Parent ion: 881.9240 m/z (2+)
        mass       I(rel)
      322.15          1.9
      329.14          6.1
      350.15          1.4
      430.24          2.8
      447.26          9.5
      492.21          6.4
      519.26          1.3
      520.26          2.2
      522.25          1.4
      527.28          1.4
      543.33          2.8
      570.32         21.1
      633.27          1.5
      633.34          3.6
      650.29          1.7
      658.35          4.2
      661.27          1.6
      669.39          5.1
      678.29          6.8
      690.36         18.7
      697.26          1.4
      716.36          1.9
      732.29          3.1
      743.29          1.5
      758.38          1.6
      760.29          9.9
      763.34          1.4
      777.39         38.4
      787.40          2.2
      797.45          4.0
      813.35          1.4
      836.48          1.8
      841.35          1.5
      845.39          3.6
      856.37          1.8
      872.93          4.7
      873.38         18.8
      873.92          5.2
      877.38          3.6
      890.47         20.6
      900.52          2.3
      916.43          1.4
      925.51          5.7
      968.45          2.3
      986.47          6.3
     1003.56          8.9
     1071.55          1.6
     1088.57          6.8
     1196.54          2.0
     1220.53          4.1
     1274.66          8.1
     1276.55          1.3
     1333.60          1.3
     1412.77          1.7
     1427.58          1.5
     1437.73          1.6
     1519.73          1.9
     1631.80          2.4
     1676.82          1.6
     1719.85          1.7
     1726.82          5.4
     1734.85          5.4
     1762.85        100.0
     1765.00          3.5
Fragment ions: 520.26 = y4+ | 763.34 = y6+ | 877.38 = y7+ | 1220.53 = y10+ | 1333.60 = y11+ | 1631.80 = y14+ | 430.24 = b4+ | 543.33 = b5+ | 658.35 = b6+ | 787.40 = b7+ | 872.93 = precursor-H2O++ | 1762.85 = precursor+
Shortlist:
1) MKGLIDEVNQDFTN[-17.0265]R | 0.30
2) anything else | 0.70
Observed mass: 1761.833 Da

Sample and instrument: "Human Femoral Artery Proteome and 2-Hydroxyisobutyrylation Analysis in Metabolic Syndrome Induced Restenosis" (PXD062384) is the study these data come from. The sample analysed here came from Homo sapiens. enzyme=trypsin. For these measurements the instrument was timsTOF Pro. Charge deconvolution was applied to those fragments whose charge was readable.